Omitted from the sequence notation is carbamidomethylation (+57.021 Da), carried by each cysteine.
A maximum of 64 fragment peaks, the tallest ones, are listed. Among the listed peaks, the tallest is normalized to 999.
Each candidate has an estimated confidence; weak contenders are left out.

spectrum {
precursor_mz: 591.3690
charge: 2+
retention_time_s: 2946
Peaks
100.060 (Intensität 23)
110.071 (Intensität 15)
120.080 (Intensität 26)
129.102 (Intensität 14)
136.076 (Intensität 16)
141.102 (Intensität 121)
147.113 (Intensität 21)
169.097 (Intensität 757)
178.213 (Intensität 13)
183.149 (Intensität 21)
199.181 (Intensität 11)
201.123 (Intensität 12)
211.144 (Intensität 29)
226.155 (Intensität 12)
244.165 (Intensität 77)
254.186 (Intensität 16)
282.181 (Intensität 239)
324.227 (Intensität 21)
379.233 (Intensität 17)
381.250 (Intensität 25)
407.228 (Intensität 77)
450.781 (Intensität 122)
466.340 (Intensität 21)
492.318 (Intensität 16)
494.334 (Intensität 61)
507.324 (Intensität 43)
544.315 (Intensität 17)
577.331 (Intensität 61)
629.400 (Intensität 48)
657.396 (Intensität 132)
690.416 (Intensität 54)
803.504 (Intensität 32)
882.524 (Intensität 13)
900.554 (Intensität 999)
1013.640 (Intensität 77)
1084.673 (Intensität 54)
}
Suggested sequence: PAIPLLGIYPK (prob. 0.99)
PTMs: none; Precursor mass error: +1.2 ppm; Backbone bonds with an ion: 9 of 10; Neutral mass: 1180.723 Da; Order taken from the database: G7-I8
Explained peaks: 129.10 = y(1)-H2O; 136.08 = immonium Y; 141.10 = a(2); 147.11 = y(1); 169.10 = b(2); 183.15 = internal IP-CO; 211.14 = internal IP; 226.16 = y(2)-H2O; 244.17 = y(2); 254.19 = a(3); 282.18 = b(3); 324.23 = internal IPL; 379.23 = b(4); 381.25 = internal PLLG; 407.23 = y(3); 450.78 = y(8)++; 492.32 = b(5); 494.33 = internal PLLGI; 507.32 = y(9)++; 577.33 = y(5); 657.40 = internal PLLGIY; 690.42 = y(6); 803.50 = y(7); 900.55 = y(8); 1013.64 = y(9); 1084.67 = y(10)

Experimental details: Sample conditions: run type: standard; material: synthetic tryptic peptide pool. How were the spectra acquired? On Orbitrap Fusion ETD, using HCD. Sample: chemically synthesised peptides.